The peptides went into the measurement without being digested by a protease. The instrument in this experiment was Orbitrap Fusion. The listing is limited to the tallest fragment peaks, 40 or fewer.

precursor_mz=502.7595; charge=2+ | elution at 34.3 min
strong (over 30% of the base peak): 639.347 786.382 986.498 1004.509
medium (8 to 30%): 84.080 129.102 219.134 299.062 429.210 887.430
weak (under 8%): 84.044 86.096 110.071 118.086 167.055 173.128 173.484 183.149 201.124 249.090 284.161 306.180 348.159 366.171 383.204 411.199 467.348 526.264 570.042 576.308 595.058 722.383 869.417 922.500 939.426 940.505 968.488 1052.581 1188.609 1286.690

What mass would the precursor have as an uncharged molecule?
1003.504 Da, where the mass equals 2 times (m/z − 1.00728).

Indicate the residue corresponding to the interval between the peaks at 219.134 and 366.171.
The spacing comes out at 147.037. That corresponds to methionine (M) with oxidation, residue mass 147.035.

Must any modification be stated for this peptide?
Yes. Reportable: oxidation on M7.

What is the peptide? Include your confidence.
1) KQGDPIM[+15.9949]TV [firm, 99%]

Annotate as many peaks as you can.
84.044 (immonium Q-NH3), 84.080 (immonium K-NH3), 86.096 (immonium L/I), 118.086 (y1), 201.124 (y2-H2O), 219.134 (y2), 348.159 (y3-H2O), 366.171 (y3), 411.199 (b4-H2O), 429.210 (b4), 526.264 (b5), 576.308 (y5), 639.347 (b6), 722.383 (b7-CH4SO), 786.382 (b7), 869.417 (b8-H2O), 887.430 (b8), 1004.509 (parent)